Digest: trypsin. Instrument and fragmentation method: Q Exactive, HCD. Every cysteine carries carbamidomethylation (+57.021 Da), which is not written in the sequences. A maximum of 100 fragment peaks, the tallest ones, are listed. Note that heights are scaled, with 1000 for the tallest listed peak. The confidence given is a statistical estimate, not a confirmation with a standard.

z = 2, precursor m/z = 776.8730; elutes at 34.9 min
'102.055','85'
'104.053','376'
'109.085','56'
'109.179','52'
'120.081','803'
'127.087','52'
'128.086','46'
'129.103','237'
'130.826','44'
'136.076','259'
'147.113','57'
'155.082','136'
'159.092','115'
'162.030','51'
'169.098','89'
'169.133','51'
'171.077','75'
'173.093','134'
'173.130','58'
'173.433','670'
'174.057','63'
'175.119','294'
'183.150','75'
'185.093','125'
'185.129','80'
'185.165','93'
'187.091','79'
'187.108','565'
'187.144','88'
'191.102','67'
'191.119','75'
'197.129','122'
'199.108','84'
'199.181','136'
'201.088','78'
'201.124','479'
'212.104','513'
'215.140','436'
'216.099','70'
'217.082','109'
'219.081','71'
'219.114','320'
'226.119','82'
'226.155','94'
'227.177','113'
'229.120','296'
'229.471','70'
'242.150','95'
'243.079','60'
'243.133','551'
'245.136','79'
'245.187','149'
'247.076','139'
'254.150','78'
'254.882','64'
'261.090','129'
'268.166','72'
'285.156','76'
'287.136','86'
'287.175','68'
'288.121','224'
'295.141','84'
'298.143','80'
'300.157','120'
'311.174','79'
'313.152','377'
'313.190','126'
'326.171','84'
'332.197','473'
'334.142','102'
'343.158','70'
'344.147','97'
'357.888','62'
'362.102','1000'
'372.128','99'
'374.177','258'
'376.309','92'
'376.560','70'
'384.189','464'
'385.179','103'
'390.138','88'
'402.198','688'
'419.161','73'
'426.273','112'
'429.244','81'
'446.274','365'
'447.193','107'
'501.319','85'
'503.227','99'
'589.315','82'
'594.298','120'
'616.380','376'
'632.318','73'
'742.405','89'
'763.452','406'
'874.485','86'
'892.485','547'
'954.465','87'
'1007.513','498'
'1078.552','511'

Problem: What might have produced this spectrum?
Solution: MDDLADEFGIGTLR
Conf.: almost certain, 99%

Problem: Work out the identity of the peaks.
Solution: 102.055 (imm. E), 104.053 (imm. M), 120.081 (imm. F), 175.119 (y1), 219.081 (a2), 247.076 (b2), 300.157 (int. DLA), 334.142 (int. EFG), 344.147 (int. DDL), 362.102 (b3), 429.244 (y4-NH3), 446.274 (y4), 616.380 (y6), 763.452 (y7), 874.485 (y8-H2O), 892.485 (y8), 1007.513 (y9), 1078.552 (y10)

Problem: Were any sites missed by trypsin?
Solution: No missed sites.

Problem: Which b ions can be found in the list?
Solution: b2 and b3.

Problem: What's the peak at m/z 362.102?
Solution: The peak at m/z 362.102 belongs to b3, i.e. the first 3 residues (MDD), charge 1+.